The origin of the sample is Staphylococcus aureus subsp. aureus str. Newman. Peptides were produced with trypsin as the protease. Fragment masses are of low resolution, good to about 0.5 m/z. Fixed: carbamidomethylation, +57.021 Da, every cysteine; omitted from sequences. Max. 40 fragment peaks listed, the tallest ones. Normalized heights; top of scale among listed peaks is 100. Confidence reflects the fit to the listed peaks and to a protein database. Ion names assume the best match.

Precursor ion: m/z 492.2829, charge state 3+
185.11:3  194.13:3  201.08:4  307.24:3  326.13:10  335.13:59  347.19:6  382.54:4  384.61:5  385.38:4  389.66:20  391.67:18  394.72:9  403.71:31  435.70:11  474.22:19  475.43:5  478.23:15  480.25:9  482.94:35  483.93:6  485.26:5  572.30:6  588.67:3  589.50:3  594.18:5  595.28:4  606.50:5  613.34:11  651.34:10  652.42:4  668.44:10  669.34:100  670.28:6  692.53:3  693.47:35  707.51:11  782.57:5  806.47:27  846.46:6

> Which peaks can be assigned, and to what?
185.11 = y1 +R(+10.01), 485.26 = y4 +NGE, 572.30 = y5 +S, 669.34 = y6 +P, 335.13 = y6++, 782.57 = y7 +L, 391.67 = y7++, 194.13 = b2 +GK(+8.01), 693.47 = b7, 347.19 = b7++, 806.47 = b8 +L, 403.71 = b8++, 651.34 = y6-H2O, 482.94 = y9-H2O++, 394.72 = b8-H2O++, 670.28 = y6 13C

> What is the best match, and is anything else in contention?
1) GK(+8.01)TVVTVLPSNGER(+10.01) [secure, 99%]

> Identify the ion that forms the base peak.
It is y6 at m/z 669.34: the last 6 residues (PSNGER), charge 1+.